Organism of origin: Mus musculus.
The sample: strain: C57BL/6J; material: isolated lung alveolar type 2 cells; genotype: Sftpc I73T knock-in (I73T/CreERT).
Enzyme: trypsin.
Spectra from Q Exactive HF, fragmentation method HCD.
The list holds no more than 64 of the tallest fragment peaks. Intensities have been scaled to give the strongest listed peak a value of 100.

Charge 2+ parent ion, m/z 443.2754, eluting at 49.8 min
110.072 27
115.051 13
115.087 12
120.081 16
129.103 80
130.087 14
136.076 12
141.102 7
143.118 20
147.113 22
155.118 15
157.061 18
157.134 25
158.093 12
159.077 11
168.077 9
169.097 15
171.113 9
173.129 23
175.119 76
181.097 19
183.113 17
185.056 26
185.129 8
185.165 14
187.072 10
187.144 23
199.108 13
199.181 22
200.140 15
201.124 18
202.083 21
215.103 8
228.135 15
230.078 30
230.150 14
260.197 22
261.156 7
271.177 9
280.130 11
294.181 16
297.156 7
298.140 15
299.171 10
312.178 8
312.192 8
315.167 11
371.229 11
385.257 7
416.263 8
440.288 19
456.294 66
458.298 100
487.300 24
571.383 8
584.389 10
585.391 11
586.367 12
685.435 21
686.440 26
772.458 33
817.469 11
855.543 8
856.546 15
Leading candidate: ISNIPTIK
Match confidence: secure
Modifications: none
Elemental formula: C40H72N10O12
Monoisotopic mass: 884.5331 Da
Precursor mass error: +3.5 ppm
Backbone bonds with an ion: 6 of 7
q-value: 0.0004
Source protein: Glutathione S-transferase A4 (Gsta4, P24472)
Residues: 188-195
Taxon: Mus musculus
Measured neutral mass: 884.536 Da
Fragment assignments:
m/z 129.103: y1-H2O+
m/z 130.087: y1-NH3+
m/z 147.113: y1+
m/z 173.129: a2+
m/z 183.113: b2-H2O+
m/z 201.124: b2+
m/z 260.197: y2+
m/z 294.181: int(IPT-H2O)
m/z 297.156: b3-H2O+
m/z 298.140: b3-NH3+
m/z 312.192: int(IPT)
m/z 315.167: b3+
m/z 440.288: y4-H2O+
m/z 458.298: y4+
m/z 571.383: y5+
m/z 772.458: y7+